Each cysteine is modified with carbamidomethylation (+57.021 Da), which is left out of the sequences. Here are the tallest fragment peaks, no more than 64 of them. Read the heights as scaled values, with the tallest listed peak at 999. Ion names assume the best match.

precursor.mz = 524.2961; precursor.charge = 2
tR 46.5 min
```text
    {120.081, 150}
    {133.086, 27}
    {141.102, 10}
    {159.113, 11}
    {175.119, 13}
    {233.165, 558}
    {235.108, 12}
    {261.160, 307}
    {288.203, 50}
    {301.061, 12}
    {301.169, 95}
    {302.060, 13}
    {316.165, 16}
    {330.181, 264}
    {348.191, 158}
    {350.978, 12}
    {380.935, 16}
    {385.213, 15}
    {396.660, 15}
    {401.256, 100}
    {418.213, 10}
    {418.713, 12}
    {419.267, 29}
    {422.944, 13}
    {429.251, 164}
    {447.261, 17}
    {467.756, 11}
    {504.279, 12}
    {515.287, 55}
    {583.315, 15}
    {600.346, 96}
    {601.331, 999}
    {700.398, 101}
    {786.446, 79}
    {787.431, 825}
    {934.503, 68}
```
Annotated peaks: y1 at 175.119; y2 at 288.203; y4 at 504.279; y5 at 601.331; y5²⁺ at 301.169; y6 at 700.398; y7 at 787.431; y8 at 934.503; y8²⁺ at 467.756; b2 at 261.160; b3 at 348.191; b4 at 447.261; y5-H2O at 583.315; y7-H2O²⁺ at 385.213; b3-H2O at 330.181; b4-H2O at 429.251; a2 at 233.165; a4 at 419.267; p-H2O²⁺ at 515.287; int FS at 235.108; F immonium at 120.081
Likeliest peptide: LFSVPSQ(+0.98)LR (0.99)
Modifications: deamidation on Q7
Mass error: +1.5 ppm
Intensity explained: 90%
Bonds covered: 7 of 8
Protein match: Uncharacterized protein C19orf44 (C19orf44, Q9H6X5)
Residues: 251-259
Precursor neutral mass: 1046.578 Da

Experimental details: The sample originates from Homo sapiens. Enzyme used for proteolysis: trypsin. Precursor fragmentation: HCD.